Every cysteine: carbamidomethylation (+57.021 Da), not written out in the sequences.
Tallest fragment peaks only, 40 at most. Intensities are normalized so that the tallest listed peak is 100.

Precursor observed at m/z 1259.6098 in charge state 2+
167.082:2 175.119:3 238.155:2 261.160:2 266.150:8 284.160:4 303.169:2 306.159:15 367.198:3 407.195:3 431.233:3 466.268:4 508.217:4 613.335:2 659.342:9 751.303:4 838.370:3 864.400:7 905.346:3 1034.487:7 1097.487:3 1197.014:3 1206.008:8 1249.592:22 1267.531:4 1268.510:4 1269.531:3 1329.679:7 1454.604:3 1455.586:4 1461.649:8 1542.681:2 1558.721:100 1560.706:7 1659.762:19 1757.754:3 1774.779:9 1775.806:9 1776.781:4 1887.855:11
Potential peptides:
- VTPSVFLDTPPDSQGLLQDSDMR (very strong)
Formula: C108H172N28O39S
Theoretical neutral mass: 2517.2057 Da
Explained intensity: 76%
Backbone bonds with an ion: 12 of 22
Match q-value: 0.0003
Protein match: Pre-mRNA cleavage complex 2 protein Pcf11 isoform X1 (LOC113502975, A0A7E5WIE8)
Protein positions: 772-794
Neutral mass: 2517.205 Da
Residues whose order the peaks leave open: V1-F6, P11-D12, S13-Q14, G15-L16, Q18-D19, S20-D21
Interpreted peaks:
167.082 2 ?
175.119 3 y(1)
238.155 2 ?
261.160 2 int FL
266.150 8 int PSV-H2O
284.160 4 int PSV
303.169 2 ?
306.159 15 y(2)
367.198 3 b(4)-H2O
407.195 3 ?
431.233 3 ?
466.268 4 b(5)-H2O
508.217 4 y(4)
613.335 2 b(6)-H2O
659.342 9 int PSVFLD
751.303 4 y(6)
838.370 3 ?
864.400 7 y(7)
905.346 3 ?
1034.487 7 y(9)
1097.487 3 ?
1197.014 3 ?
1206.008 8 ?
1249.592 22 y(11)
1267.531 4 ?
1268.510 4 ?
1269.531 3 ?
1329.679 7 ?
1454.604 3 ?
1455.586 4 ?
1461.649 8 y(13)
1542.681 2 ?
1558.721 100 y(14)
1560.706 7 ?
1659.762 19 y(15)
1757.754 3 y(16)-NH3
1774.779 9 y(16)
1775.806 9 ?
1776.781 4 ?
1887.855 11 y(17)

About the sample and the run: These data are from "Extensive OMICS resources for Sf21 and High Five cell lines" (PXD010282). The study covers Spodoptera frugiperda and Trichoplusia ni. Conditions of this sample: strain: High Five; material: cells; extract: tryptic peptides, high pH reversed-phase prefractionated; method: MaxQuant Andromeda peak list, HCD FTMS. The peptides result from digestion with trypsin. Note that fragments of known charge are reported as if singly charged.